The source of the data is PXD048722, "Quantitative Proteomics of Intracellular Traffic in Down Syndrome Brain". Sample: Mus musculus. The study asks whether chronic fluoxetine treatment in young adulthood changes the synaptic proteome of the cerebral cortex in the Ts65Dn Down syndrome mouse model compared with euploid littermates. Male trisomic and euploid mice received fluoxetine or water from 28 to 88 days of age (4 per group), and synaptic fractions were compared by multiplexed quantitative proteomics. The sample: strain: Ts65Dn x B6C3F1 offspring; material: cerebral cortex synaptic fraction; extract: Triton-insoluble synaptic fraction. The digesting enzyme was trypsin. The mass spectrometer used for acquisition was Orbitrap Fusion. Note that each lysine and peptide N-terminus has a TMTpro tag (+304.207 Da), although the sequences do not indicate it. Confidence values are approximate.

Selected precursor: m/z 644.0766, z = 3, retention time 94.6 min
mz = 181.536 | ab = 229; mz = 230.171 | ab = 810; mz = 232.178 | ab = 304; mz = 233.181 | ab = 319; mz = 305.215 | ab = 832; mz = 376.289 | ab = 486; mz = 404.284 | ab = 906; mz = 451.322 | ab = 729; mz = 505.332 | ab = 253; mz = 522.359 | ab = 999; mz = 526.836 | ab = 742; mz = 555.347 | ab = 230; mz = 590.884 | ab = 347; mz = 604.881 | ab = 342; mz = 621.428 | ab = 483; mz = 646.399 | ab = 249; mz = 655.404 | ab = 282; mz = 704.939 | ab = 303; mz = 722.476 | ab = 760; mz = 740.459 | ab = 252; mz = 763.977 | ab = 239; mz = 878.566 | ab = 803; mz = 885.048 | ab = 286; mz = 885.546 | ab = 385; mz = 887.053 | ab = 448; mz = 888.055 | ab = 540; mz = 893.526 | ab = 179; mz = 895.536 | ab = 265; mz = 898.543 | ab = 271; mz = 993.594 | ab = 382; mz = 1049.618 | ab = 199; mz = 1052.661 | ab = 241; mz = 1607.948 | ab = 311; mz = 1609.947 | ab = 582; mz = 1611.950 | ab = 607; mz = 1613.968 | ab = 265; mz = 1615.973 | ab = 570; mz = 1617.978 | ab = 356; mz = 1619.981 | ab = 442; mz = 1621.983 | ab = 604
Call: VTKDGVTVAK
Probability: 99%
Calculated mass: 1929.2080 Da | Explained intensity: 53% | Bonds covered: 9 of 9 | Organism: Mus musculus | Precursor neutral mass: 1929.208 Da
Labelled peaks:
305.22 → tag ion
376.29 → a1
404.28 → b1
451.32 → y1
505.33 → b2
522.36 → y2
526.84 → b4++
555.35 → b5++
604.88 → b6++
621.43 → y3
646.40 → b7-H2O++
655.40 → b7++
704.94 → b8++
722.48 → y4
740.46 → b9++
763.98 → y9++
878.57 → y6
993.59 → y7
1052.66 → b4